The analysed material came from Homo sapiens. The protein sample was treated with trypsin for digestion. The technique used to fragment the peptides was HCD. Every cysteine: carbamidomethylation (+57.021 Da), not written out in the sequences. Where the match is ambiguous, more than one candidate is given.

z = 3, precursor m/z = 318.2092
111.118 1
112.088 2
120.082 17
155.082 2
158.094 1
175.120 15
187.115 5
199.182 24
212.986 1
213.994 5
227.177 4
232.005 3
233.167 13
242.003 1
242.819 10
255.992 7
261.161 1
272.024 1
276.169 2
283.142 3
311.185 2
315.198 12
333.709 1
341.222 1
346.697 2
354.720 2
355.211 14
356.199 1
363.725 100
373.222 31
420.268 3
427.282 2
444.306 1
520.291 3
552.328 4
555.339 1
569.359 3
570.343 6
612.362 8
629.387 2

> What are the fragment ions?
175.12 y1, 444.31 y3, 629.39 y5, 315.20 y5++, 363.73 y6++, 242.82 y6+++, 420.27 y7++, 227.18 b2, 158.09 y1-NH3, 427.28 y3-NH3, 555.34 y4-NH3, 612.36 y5-NH3, 355.21 y6-NH3++, 199.18 a2, 155.08 PG internal, 283.14 PGQ internal, 552.33 PGQLR internal, 112.09 immonium R-NH3

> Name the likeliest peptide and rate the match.
LLPGQLRR
Probability correct: 99%
Next best: nothing close